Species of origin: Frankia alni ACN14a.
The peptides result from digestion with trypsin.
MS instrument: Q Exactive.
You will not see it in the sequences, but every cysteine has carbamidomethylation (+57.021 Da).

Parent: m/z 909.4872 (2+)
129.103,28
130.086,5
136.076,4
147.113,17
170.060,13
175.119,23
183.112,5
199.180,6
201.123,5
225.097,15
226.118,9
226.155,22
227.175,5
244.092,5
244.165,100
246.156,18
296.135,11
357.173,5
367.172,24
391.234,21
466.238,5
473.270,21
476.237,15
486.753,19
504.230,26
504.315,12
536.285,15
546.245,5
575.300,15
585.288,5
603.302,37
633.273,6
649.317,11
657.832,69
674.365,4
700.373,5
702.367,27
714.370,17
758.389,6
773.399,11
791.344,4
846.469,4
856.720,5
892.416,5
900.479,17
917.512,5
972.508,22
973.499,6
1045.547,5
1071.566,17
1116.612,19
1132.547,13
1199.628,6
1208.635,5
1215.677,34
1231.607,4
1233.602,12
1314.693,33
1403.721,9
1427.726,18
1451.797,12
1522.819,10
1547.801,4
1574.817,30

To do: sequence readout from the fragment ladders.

The precursor's neutral mass is 1816.960 Da, given m/z 909.4872 and charge 2+.

y ions read from the C-terminal end; the starting point is water plus a proton (19.018):
y1 147.113: +128.095 = K
y2 244.165: +97.052 = P
y3 391.234: +147.069 = F
y4 504.315: +113.081 = L/I
y(n) 846.469: +342.154 = an open gap
y(n) 917.512: +71.043 = A
y(n) 1116.612: +199.100 = a gap that may be A + Q (this step gives no order)
y(n) 1215.677: +99.065 = V
y(n) 1451.797: +236.120 = a gap that may be H + V (this step gives no order)
y(n) 1522.819: +71.022 = A
Final y -> MH+: 295.15 = an open gap

b series read N-terminus first; origin at a proton (1.007):
b2 225.097: +224.090 = a gap that may be H + S (this step gives no order)
b3 296.135: +71.038 = A
b4 367.172: +71.037 = A
b5 504.230: +137.058 = H
b6 603.302: +99.072 = V
b7 702.367: +99.065 = V
b8 773.399: +71.032 = A
b10 972.508: +199.109 = a gap that may be A + Q (this step gives no order)
b11 1071.566: +99.058 = V
b12 1199.628: +128.062 = Q
b14 1427.726: +228.098 = a gap that may be D + L/I, or E + V, or M + P, or N + N (this step gives no order)
Final b -> MH+ less water: 372.23 = an open gap

From b 773.399, y 917.512 and the neutral mass: 128.06 = Q
From b 1199.628, y 504.315 and the neutral mass: 115.03 = D

From these steps alone: [gap 224.090]AAHVVAQAVQDLFPK. Read L as L or I.

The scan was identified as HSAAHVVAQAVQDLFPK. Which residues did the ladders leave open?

HS weighs 224.091, for the gap of 224.090.
Peptide mass: 1816.958 Da (calculated).

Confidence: 99%
Peaks accounted for: y1 at 147.113; y2 at 244.165; y3 at 391.234; y4 at 504.315; y7 at 846.469; y8 at 917.512; y9 at 1045.547; y10 at 1116.612; y11 at 1215.677; y13 at 1451.797; y14 at 1522.819; b2 at 225.097; b3 at 296.135; b4 at 367.172; b5 at 504.230; b6 at 603.302; b7 at 702.367; b8 at 773.399; b10 at 972.508; b10++ at 486.753; b11 at 1071.566; b11++ at 536.285; b12 at 1199.628; b13++ at 657.832; b14 at 1427.726; b14++ at 714.370; b15 at 1574.817; y1-H2O at 129.103; y1-NH3 at 130.086; y2-H2O at 226.155; b6-H2O at 585.288; b13-NH3++ at 649.317; a5 at 476.237; a6 at 575.300; precursor-H2O++ at 900.479; int QD at 244.092; int QDL at 357.173